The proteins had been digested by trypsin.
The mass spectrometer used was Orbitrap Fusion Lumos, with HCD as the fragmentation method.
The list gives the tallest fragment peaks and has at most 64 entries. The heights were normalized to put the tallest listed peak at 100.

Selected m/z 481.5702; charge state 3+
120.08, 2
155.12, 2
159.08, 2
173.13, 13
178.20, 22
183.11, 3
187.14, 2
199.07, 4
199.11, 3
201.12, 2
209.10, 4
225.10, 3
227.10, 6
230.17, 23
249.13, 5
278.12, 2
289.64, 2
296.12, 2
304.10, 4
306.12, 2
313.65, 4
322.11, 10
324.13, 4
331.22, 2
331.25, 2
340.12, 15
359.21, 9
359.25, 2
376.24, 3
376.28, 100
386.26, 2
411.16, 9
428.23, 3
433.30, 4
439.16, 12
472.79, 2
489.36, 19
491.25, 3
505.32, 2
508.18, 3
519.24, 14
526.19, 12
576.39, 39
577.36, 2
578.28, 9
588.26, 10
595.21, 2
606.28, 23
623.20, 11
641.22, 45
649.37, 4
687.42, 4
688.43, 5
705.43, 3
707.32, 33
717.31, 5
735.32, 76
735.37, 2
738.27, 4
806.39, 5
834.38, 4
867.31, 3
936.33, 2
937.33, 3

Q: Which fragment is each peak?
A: 376.28 -> y1 +K[+229.1629]; 489.36 -> y2 +I; 576.39 -> y3 +S; 705.43 -> y4 +E; 340.12 -> b3 +DSH; 411.16 -> b4 +A; 526.19 -> b5 +D; 641.22 -> b6 +D; 738.27 -> b7 +P; 867.31 -> b8 +E; 359.25 -> y1-NH3; 687.42 -> y4-H2O; 322.11 -> b3-H2O; 508.18 -> b5-H2O; 623.20 -> b6-H2O; 936.33 -> b9-H2O; 173.13 -> SI-CO internal; 183.11 -> SI-H2O internal; 199.11 -> PE-CO internal; 201.12 -> SI internal; 209.10 -> HA internal; 225.10 -> SH internal; 227.10 -> PE internal; 324.13 -> HAD internal; 439.16 -> HADD internal; 230.17 -> cleaved tag

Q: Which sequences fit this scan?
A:
1. DSHADDPESIK[+229.1629] (0.99)

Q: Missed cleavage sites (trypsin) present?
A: No, none.